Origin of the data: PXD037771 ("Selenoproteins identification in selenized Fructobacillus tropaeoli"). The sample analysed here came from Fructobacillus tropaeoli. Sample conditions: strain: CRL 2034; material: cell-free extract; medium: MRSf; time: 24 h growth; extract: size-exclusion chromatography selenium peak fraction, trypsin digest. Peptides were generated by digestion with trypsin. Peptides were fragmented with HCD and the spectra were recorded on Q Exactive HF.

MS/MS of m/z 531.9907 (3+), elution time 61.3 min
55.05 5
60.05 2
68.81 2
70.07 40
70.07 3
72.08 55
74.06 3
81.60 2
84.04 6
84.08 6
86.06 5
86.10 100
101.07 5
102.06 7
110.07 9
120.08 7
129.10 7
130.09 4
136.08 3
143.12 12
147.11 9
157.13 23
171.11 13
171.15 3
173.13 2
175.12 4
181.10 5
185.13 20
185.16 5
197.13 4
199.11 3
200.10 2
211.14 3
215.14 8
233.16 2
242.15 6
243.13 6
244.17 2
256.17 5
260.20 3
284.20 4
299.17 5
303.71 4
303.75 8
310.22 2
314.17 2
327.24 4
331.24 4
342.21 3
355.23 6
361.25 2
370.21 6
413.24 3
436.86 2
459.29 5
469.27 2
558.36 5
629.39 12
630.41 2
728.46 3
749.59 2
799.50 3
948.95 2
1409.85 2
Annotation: 147.11 [y1 +K], 74.06 [y1²⁺], 260.20 [y2 +I], 331.24 [y3 +A], 459.29 [y4 +Q], 558.36 [y5 +V], 629.39 [y6 +A], 728.46 [y7 +V], 799.50 [y8 +A], 1409.85 [y14], 185.13 [b2 +LA], 256.17 [b3 +A], 355.23 [b4 +V], 129.10 [y1-H2O], 130.09 [y1-NH3], 157.13 [a2], 327.24 [a4], 143.12 [int AV-CO], 171.11 [int AV], 181.10 [int PT-H2O], 199.11 [int PT], 200.10 [int QA], 215.14 [int IE-CO], 242.15 [int AAV], 243.13 [int IE], 284.20 [int AVI], 299.17 [int AVQ], 370.21 [int AVQA], 70.07 [immonium P], 72.08 [immonium V], 84.04 [immonium E-H2O], 84.08 [immonium K-NH3], 86.10 [immonium L/I], 101.07 [immonium Q], 102.06 [immonium E]
Peptide: LAAVIEPTAVAVQAIK (99%)
PTMs: none
Formula: C73H128N18O21
Precursor error: +0.1 ppm
Explained intensity: 81%
Neutral mass: 1592.950 Da
Residues the ladder does not order: L1-A2, I5-T8